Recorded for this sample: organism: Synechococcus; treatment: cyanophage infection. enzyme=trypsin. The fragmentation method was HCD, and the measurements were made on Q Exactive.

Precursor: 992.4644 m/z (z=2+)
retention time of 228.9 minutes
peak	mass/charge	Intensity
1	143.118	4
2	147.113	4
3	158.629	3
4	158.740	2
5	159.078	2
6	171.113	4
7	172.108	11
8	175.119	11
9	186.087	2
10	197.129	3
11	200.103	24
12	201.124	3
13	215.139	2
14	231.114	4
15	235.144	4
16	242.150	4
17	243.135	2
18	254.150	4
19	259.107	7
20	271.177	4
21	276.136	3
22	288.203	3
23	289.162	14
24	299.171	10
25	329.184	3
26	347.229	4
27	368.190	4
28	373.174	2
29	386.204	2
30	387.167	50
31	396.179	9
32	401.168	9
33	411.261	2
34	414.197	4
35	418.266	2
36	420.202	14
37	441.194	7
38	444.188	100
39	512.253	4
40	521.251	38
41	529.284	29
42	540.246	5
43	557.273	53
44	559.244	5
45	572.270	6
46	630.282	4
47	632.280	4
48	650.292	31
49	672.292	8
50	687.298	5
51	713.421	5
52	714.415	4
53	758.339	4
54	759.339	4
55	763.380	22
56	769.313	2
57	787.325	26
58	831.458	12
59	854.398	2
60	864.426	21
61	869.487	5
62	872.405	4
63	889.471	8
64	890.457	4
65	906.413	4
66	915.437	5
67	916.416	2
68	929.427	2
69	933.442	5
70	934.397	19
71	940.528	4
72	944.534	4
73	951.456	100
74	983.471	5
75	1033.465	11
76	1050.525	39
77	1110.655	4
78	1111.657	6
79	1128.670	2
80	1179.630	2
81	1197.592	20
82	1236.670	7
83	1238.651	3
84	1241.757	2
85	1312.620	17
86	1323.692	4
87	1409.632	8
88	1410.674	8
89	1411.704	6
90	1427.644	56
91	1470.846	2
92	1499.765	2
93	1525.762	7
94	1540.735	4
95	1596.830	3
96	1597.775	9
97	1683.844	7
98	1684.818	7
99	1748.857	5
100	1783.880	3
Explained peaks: 175.119 y1, 289.162 y2, 420.202 y3, 521.251 y4, 650.292 y5, 763.380 y6, 864.426 y7, 951.456 y8, 1050.525 y9, 1197.592 y10, 1312.620 y11, 1427.644 y12, 1540.735 y13, 259.107 b2, 387.167 b3, 444.188 b4, 557.273 b5, 787.325 b7, 934.397 b8, 1033.465 b9, 632.280 y5-18, 933.442 y8-18, 1409.632 y12-18, 854.398 y15-18(2+), 540.246 b5-17, 769.313 b7-18, 231.114 a2, 143.118 int(GI-28), 171.113 int(GI), 186.087 int(QG), 197.129 int(TL-18), 215.139 int(TL), 243.135 int(LE), 276.136 int(FQ), 299.171 int(QGI), 401.168 int(GIDD), 414.197 int(QGID)
Possible identities:
  [Gln->pyro-Glu]-QFQGIDDFVSTLETMNR: very high, 99%
Molecular formula: C86H130N22O30S; Calculated monoisotopic mass: 1982.9044 Da; Precursor error: +5.0 ppm; Matched intensity: 69%; Measured neutral mass: 1982.914 Da